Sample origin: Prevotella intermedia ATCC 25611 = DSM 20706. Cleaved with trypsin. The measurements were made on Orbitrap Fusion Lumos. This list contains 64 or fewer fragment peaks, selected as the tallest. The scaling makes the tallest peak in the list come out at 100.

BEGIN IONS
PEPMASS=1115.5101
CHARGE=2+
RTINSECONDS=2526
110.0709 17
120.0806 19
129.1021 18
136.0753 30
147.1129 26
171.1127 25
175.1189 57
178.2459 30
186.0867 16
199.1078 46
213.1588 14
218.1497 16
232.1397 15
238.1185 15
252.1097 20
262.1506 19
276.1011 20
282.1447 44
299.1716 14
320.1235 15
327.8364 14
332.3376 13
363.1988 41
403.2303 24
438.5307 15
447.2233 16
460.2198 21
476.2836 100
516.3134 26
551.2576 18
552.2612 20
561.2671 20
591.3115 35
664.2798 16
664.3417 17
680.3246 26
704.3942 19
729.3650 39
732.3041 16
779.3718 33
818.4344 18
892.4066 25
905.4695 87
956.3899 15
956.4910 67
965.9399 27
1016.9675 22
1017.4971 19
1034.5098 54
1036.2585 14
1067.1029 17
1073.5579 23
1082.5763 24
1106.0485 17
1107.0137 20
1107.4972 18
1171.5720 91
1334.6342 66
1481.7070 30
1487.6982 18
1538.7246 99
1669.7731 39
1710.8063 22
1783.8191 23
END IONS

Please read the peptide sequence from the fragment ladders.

Since the precursor at m/z 1115.5101 has charge 2+, its neutral mass is 2229.006 Da.

Stepping through the y ions from the C-terminus, beginning from water plus a proton (19.018):
y1 175.1189: +156.1011 = R
y2 262.1506: +87.0317 = S
y3 363.1988: +101.0482 = T
y4 476.2836: +113.0848 = L/I
y5 591.3115: +115.0279 = D
y6 704.3942: +113.0827 = L/I
y7 818.4344: +114.0402 = N
y8 905.4695: +87.0351 = S
y9 1034.5098: +129.0403 = E
y10 1171.5720: +137.0622 = H
y11 1334.6342: +163.0622 = Y
y12 1481.7070: +147.0728 = F
y13 1538.7246: +57.0176 = G
y14 1669.7731: +131.0485 = M
y15 1783.8191: +114.0460 = N
The last y ion falls 446.19 short of MH+, which corresponds to a gap (residues unknown)

Reading the b ions from the N-terminus, with a proton (1.007) as the start:
b2 199.1078: +198.1005 = a gap, perhaps P + T
b4 447.2233: +248.1155 = a gap, perhaps F + T
b5 561.2671: +114.0438 = N

Combined: <198.1005><248.1155>NMGFYHESNLDLTSR. These steps give only the mass of each gap. L = Leu or Ile.

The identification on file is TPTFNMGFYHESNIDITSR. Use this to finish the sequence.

The gap of 198.1005 is TP, calculated 198.100.
The gap of 248.1155 is TF, calculated 248.116.
The peptide's calculated mass is 2229.016 Da.

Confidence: 99%
Fragment ions: 175.1189 y1; 262.1506 y2; 363.1988 y3; 476.2836 y4; 591.3115 y5; 704.3942 y6; 818.4344 y7; 905.4695 y8; 1034.5098 y9; 1171.5720 y10; 1334.6342 y11; 1481.7070 y12; 1538.7246 y13; 1669.7731 y14; 1783.8191 y15; 892.4066 y15++; 965.9399 y16++; 199.1078 b2; 447.2233 b4; 561.2671 b5; 282.1447 b3-H2O; 732.3041 b7-NH3; 171.1127 a2; 460.2198 internal PTFN; 110.0709 imm(H); 120.0806 imm(F); 136.0753 imm(Y)